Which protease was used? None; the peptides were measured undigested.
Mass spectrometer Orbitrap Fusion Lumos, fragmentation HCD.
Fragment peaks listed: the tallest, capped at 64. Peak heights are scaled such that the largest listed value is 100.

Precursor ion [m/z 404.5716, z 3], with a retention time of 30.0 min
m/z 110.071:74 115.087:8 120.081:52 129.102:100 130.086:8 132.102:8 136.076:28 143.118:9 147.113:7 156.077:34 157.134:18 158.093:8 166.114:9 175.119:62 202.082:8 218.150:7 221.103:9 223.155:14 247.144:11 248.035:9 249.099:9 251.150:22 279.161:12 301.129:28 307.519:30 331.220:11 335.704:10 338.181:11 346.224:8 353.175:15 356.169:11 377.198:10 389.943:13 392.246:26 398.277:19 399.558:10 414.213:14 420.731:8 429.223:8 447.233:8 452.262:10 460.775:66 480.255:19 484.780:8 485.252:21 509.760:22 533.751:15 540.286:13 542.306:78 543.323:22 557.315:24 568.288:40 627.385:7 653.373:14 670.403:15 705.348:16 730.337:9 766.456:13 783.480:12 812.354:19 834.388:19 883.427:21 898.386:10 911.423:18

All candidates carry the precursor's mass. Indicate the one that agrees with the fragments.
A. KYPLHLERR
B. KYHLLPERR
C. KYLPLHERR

Candidate B. Count of matched b and y ions: 5 for A, 12 for B and 5 for C.

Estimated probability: 0.99
Peak identities: 542.306 b(4) | 110.071 Imm-H | 460.775 y(7)++ | 175.119 y(1) | 307.519 y(7)+++ | 136.076 Imm-Y | 392.246 y(6)++ | 557.315 y(4) | 670.403 y(5) | 653.373 y(5)-NH3 | 414.213 YHL internal | 540.286 y(4)-NH3 | 766.456 y(6)-NH3 | 783.480 y(6) | 279.161 y(4)++ | 331.220 y(2) | 452.262 y(7)-NH3++ | 335.704 y(5)++ | 166.114 y(2)++ | 158.093 y(1)-NH3 | 429.223 b(3)